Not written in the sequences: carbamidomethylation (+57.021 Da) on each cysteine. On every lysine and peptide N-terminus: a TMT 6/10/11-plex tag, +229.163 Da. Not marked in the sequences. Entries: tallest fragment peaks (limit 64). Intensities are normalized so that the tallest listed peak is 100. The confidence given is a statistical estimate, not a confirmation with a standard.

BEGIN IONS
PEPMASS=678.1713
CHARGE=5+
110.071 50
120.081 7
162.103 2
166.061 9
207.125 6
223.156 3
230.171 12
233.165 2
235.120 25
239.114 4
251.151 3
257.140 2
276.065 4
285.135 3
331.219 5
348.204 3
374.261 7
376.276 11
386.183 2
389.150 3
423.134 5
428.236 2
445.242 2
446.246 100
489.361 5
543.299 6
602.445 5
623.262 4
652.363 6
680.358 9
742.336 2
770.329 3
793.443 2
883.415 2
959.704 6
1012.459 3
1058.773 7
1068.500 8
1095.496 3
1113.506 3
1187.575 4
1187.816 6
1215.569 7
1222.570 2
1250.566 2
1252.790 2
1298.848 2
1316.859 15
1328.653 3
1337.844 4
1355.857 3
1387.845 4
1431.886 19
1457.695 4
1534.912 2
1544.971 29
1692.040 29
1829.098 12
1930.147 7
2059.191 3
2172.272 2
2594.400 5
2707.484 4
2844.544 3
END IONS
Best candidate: TDPHLCDFLETHFLDEEVKLIK
Certainty: 0.99
Modified residues: only the fixed ones | Formula: C146[13C]12H247N32[15N]3O44S | Theoretical neutral mass: 3385.8200 Da | Error: +0.0 ppm | Explained intensity: 90% | Protein's organism: Homo sapiens | Order not fixed by the main ion series: C6-D7
Assigned peaks: 110.071 [H immonium] | 120.081 [F immonium] | 207.125 [internal PH-CO] | 223.156 [internal HL-CO] | 230.171 [whole tag] | 235.120 [internal PH] | 239.114 [internal TH] | 251.151 [internal HL] | 257.140 [internal HF-CO] | 276.065 [internal CD] | 285.135 [internal HF] | 331.219 [b1] | 348.204 [internal PHL] | 376.276 [y1] | 386.183 [internal THF] | 389.150 [internal LCD] | 423.134 [internal CDF] | 428.236 [b2-H2O] | 446.246 [b2] | 489.361 [y2] | 543.299 [b3] | 602.445 [y3] | 623.262 [internal PHLCD] | 652.363 [a4] | 680.358 [b4] | 770.329 [internal PHLCDF] | 793.443 [b5] | 959.704 [y4] | 1058.773 [y5] | 1068.500 [b7] | 1187.575 [a8] | 1187.816 [y6] | 1215.569 [b8] | 1298.848 [y7-H2O] | 1316.859 [y7] | 1328.653 [b9] | 1431.886 [y8] | 1457.695 [b10] | 1544.971 [y9] | 1692.040 [y10] | 1829.098 [y11] | 1930.147 [y12] | 2059.191 [y13] | 2172.272 [y14] | 2594.400 [y17] | 2707.484 [y18] | 2844.544 [y19]

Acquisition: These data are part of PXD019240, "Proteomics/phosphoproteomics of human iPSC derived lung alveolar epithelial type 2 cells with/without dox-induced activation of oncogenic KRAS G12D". Species of origin: Homo sapiens. For digestion, trypsin was used. For these measurements the instrument was Q Exactive HF-X. The peak lists were processed by MaxQuant, which moves fragments of known charge to their 1+ m/z.